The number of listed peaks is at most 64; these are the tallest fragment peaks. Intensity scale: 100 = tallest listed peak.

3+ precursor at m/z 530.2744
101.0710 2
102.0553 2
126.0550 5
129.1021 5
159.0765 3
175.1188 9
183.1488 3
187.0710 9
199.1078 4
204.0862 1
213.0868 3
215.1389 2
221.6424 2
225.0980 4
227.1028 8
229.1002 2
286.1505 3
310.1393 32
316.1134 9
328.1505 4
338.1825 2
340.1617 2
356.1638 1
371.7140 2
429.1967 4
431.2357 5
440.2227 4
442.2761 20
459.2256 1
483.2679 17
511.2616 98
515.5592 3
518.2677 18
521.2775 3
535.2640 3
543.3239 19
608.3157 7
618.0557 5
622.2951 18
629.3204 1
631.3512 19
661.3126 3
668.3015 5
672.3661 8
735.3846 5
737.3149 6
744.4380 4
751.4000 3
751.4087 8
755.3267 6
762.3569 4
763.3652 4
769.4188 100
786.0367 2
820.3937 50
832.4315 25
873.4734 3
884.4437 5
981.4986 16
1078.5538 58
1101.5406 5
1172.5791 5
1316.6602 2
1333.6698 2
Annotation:
- 175.1188: y1
- 442.2761: y4
- 221.6424: y4++
- 543.3239: y5
- 672.3661: y6
- 769.4188: y7
- 884.4437: y8
- 981.4986: y9
- 1078.5538: y10
- 286.1505: b2
- 440.2227: b4
- 511.2616: b5
- 608.3157: b6
- 820.3937: b8
- 459.2256: b9++
- 751.4087: y7-H2O
- 483.2679: a5
- 199.1078: internal-TP
- 213.0868: internal-PD
- 227.1028: internal-EP
- 310.1393: internal-PPD
- 328.1505: internal-PET
- 102.0553: immonium E
Likeliest peptide: REPGAPPDPETPAVR - very strong
Modifications: none
Elemental formula: C68H109N21O23
Error: +0.5 ppm
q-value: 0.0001
Protein match: Rho guanine nucleotide exchange factor 10 (ARHGEF10, O15013)
Taxon: Homo sapiens
Order not fixed by the main ion series: R1-E2, P3-G4, P12-V14

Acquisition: This sample is of Homo sapiens origin. The study identifies interaction partners of the ER protein PDZD8 and of Protrudin (ZFYVE27) to characterise an ER–late endosome membrane contact site. Endogenous proteins were immunoprecipitated from crosslinked HCT116 cells with anti-PDZD8 or anti-Protrudin antibodies, or without antibody as control, in three biological replicates each, and analysed by label-free mass spectrometry. Conditions of this sample: strain: HCT116; material: cells; treatment: DSP crosslinking; extract: immunoprecipitation, on-bead tryptic digest. The protease here was trypsin. The mass spectrometer used for acquisition was Q Exactive Plus. The software merged each recognised isotope cluster into one peak at charge 1.